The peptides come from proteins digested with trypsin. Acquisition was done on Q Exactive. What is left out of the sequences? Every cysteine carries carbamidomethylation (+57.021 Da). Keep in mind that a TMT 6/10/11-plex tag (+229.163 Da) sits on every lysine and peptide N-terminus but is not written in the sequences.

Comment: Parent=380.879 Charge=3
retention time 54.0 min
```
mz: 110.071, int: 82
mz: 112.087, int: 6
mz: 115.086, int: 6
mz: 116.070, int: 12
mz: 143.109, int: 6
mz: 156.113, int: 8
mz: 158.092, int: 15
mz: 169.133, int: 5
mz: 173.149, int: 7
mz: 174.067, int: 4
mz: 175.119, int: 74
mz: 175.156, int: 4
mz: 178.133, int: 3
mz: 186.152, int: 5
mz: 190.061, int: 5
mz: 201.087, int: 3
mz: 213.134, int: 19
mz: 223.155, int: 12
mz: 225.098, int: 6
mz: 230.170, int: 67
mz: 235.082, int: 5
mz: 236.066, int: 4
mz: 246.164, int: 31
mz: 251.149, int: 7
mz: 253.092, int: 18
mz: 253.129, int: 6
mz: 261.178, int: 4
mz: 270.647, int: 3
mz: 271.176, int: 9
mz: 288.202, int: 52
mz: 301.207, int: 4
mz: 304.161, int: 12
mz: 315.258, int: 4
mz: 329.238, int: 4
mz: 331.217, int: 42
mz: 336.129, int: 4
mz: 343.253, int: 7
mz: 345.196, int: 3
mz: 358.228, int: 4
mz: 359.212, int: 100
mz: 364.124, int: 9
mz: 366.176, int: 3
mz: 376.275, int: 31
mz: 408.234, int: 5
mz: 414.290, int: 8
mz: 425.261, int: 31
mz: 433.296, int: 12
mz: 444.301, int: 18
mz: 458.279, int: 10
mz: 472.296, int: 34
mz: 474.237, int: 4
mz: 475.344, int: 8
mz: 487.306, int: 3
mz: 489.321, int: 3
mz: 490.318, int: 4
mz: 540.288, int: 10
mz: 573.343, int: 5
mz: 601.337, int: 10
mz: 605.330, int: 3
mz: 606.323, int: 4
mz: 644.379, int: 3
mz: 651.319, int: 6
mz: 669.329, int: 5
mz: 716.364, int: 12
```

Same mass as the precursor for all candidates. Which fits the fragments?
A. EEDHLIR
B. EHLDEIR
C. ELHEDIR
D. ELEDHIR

D, ELEDHIR. Matches (b and y ions) = 3 for A, 3 for B, 5 for C and 11 for D.

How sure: 0.99
Annotated peaks: y1 at 175.119; y2 at 288.202; y3 at 425.261; y3(2+) at 213.134; y4 at 540.288; y4(2+) at 270.647; y5 at 669.329; b1 at 359.212; b2 at 472.296; b3 at 601.337; b4 at 716.364; y1-NH3 at 158.092; y2-NH3 at 271.176; y3-NH3 at 408.234; y5-H2O at 651.319; a1 at 331.217; a2 at 444.301; a3 at 573.343; HI-CO internal at 223.155; DH-CO internal at 225.098; HI internal at 251.149; DH internal at 253.092; DHI internal at 366.176; imm(H) at 110.071; imm(R-NH3) at 112.087; cleaved tag at 230.170